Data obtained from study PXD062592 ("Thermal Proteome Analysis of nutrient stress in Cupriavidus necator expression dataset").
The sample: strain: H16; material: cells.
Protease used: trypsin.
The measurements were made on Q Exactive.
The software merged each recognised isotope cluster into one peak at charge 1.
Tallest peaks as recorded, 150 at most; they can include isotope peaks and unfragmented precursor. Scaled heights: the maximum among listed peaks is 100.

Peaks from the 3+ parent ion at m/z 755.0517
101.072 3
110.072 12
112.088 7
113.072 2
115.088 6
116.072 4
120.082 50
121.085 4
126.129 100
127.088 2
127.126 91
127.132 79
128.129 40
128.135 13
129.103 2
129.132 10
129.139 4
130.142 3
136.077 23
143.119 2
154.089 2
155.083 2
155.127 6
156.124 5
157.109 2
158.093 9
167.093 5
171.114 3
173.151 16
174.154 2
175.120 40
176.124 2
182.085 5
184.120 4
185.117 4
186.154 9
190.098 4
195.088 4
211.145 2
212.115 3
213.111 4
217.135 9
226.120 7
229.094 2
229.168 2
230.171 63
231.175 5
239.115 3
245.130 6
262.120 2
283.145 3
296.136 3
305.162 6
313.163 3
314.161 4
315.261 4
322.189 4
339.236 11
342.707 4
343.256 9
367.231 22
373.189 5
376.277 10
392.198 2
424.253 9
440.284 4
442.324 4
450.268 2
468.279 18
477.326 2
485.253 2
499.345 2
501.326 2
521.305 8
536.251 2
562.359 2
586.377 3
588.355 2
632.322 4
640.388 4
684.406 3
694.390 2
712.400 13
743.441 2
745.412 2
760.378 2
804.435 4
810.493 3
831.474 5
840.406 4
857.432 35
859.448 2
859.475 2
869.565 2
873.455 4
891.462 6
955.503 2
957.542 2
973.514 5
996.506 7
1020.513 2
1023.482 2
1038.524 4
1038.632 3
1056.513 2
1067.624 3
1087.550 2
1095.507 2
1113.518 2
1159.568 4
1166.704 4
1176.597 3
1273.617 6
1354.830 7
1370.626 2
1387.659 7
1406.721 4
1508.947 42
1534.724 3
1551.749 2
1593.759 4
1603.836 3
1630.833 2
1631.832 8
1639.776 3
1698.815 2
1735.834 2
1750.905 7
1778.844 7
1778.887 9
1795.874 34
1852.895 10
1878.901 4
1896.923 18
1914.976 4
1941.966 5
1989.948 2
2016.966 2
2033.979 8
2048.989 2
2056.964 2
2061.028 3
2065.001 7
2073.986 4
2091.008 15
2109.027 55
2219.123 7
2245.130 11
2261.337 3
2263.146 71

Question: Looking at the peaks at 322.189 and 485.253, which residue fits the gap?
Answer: Observed difference: 163.064. Matching residue: tyrosine (Y). Residue mass: 163.063.

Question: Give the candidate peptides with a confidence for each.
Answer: [TMT6plex]-HTPFFNNYRPQFYFR [almost certain, 99%]

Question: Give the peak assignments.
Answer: 101.07 [immonium Q] | 110.07 [immonium H] | 112.09 [immonium R-NH3] | 120.08 [immonium F] | 121.09 [immonium F 13C] | 126.13 [reporter ion] | 127.13 [reporter ion] | 127.13 [reporter ion] | 128.13 [reporter ion] | 128.14 [reporter ion] | 129.13 [reporter ion] | 129.14 [reporter ion] | 130.14 [reporter ion] | 136.08 [immonium Y] | 157.11 [y1-H2O] | 158.09 [y1-NH3] | 175.12 [y1] | 176.12 [y1 13C] | 184.12 [b1(2+)] | 217.14 [int PF-CO] | 226.12 [int PQ] | 229.09 [int NN] | 230.17 [intact tag] | 231.18 [intact tag 13C] | 245.13 [int PF] | 262.12 [int FN] | 305.16 [y2-NH3] | 322.19 [y2] | 339.24 [a1] | 367.23 [b1] | 373.19 [int PQF] | 392.20 [int PFF] | 440.28 [a2] | 450.27 [b2-H2O] | 468.28 [b2] | 485.25 [y3] | 536.25 [int PQFY] | 632.32 [y4] | 684.41 [a4] | 694.39 [b4-H2O] | 712.40 [b4] | 760.38 [y5] | 831.47 [a5] | 840.41 [y6-NH3] | 857.43 [y6] | 859.48 [b5] | 955.50 [b6-H2O] | 973.51 [b6] | 996.51 [y7-NH3] | 1087.55 [b7] | 1159.57 [y8-NH3] | 1176.60 [y8] | 1273.62 [y9-NH3] | 1387.66 [y10-NH3] | 1406.72 [b9] | 1534.72 [y11-NH3] | 1551.75 [y11] | 1603.84 [a11] | 1631.83 [b11] | 1698.82 [y12] | 1750.91 [a12] | 1778.84 [y13-NH3] | 1778.89 [b12] | 1795.87 [y13] | 1878.90 [y14-H2O] | 1896.92 [y14] | 1941.97 [b13] | 2263.15 [p]

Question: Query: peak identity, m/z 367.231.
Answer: m/z 367.231 corresponds to b1, i.e. the first residue (H), charge 1+.

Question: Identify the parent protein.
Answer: Elongation factor Tu (tuf1, Q0K5Z9), residues 322 to 336.

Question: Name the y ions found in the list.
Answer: y1, y2, y3, y4, y5, y6, y8, y11, y12, y13 and y14.